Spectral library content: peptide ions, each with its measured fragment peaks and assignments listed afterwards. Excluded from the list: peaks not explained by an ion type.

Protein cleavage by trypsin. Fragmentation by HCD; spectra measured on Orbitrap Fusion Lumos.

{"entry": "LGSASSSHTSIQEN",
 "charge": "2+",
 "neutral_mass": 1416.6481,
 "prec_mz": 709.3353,
 "peak_list": [[133.061, 77, "y1"], [171.113, 57, "b2"], [216.098, 13, "int. GSA"], [240.134, 40, "b3-H2O"], [244.093, 100, "y2-H2O"], [258.145, 33, "b3"], [262.103, 20, "y2"], [311.172, 21, "b4-H2O"], [372.151, 34, "y3-H2O"], [390.161, 15, "y3"], [545.246, 34, "y10(2+)"], [727.343, 19, "b8"], [810.376, 16, "b9-H2O"], [828.384, 50, "b9"], [897.409, 59, "b10-H2O"], [915.421, 63, "b10"], [1000.504, 26, "a11"], [1010.492, 61, "b11-H2O"], [1028.505, 41, "b11"], [1089.485, 19, "y10"], [1138.557, 15, "b12-H2O"], [1139.545, 20, "b12-NH3"], [1156.562, 40, "b12"], [1157.570, 48, "b12+i"], [1285.598, 18, "b13"], [1286.594, 18, "b13+i"]]}
Probability correct: 0.98